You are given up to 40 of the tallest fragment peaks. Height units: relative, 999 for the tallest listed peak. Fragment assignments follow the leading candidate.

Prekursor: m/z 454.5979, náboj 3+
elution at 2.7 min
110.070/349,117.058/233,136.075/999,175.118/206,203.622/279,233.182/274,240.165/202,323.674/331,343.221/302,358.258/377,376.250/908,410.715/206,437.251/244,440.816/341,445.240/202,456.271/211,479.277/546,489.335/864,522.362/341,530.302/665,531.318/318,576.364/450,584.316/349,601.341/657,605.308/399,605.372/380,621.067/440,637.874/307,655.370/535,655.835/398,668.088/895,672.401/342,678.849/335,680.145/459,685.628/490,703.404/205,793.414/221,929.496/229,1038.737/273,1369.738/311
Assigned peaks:
m/z 175.118: y1
m/z 530.302: y4
m/z 601.341: y5
m/z 376.250: b1
m/z 489.335: b2
m/z 576.364: b3
m/z 584.316: y5-17
m/z 672.401: b4-18
m/z 929.496: b7-17
Suggested sequence: [+304.2071]-ALSNAANLQR
Probability: 0.99
Mods: a TMTpro tag on the N-terminus; Elemental formula: C51[13C]7H101N17[15N]2O18; Monoisotopic mass: 1360.7748 Da; Bond coverage: 6 of 9; Protein match: Spectrin alpha chain, erythrocytic 1 (SPTA1, P02549); Residues: 259-268; Order not fixed by the main ion series: N4-A5, N7-Q9

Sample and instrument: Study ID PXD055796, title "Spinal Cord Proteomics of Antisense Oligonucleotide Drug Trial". Sample species: Homo sapiens. Sample details: run type: fraction series; material: spinal cord tissue; extract: high-pH reversed-phase peptide fraction; fraction: 87. Proteins were digested with trypsin. These are HCD spectra acquired on Orbitrap Astral.